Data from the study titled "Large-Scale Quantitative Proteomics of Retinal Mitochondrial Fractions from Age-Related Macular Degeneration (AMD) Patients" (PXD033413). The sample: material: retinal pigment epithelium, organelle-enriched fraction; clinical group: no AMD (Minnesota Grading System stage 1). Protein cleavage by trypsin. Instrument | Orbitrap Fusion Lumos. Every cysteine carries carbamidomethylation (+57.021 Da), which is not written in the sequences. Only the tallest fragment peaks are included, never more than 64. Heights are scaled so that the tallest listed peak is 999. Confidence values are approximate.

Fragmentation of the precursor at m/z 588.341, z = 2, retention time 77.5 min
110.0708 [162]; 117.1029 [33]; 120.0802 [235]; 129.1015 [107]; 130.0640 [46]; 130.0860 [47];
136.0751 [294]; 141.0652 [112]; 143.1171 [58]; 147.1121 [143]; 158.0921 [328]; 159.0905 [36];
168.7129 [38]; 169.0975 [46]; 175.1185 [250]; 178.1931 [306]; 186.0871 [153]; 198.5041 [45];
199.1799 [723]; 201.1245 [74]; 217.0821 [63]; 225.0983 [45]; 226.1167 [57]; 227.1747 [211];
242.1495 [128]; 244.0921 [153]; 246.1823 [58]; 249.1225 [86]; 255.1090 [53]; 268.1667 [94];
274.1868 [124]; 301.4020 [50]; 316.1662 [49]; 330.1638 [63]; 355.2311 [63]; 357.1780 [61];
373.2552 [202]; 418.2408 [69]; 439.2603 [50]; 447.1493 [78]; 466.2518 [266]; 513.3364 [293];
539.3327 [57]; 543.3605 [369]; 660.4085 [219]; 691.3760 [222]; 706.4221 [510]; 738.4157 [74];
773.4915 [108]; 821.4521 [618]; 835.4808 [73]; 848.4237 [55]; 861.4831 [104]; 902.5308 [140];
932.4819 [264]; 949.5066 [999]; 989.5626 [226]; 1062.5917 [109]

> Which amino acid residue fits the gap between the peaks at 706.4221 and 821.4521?
The difference is 115.0300, which corresponds to aspartate (D), residue mass 115.0269.

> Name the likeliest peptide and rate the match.
1. LLQDYGLVVR, very strong, 99%

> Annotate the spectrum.
136.0751 -> imm(Y), 158.0921 -> y1-NH3, 175.1185 -> y1, 199.1799 -> a2, 227.1747 -> b2, 242.1495 -> internal LQ, 244.0921 -> internal QD, 274.1868 -> y2, 355.2311 -> b3, 357.1780 -> internal LQD, 373.2552 -> y3, 466.2518 -> y8-H2O++, 543.3605 -> y5, 706.4221 -> y6, 821.4521 -> y7, 932.4819 -> y8-NH3, 949.5066 -> y8, 1062.5917 -> y9
Another precursor seems to contribute: NASELFPAVVK, charge 2, m/z 587.82; its peaks: 147.1121 -> y1, 186.0871 -> b2, 246.1823 -> y2, 513.3364 -> y5, 660.4085 -> y6, 773.4915 -> y7, 902.5308 -> y8, 989.5626 -> y9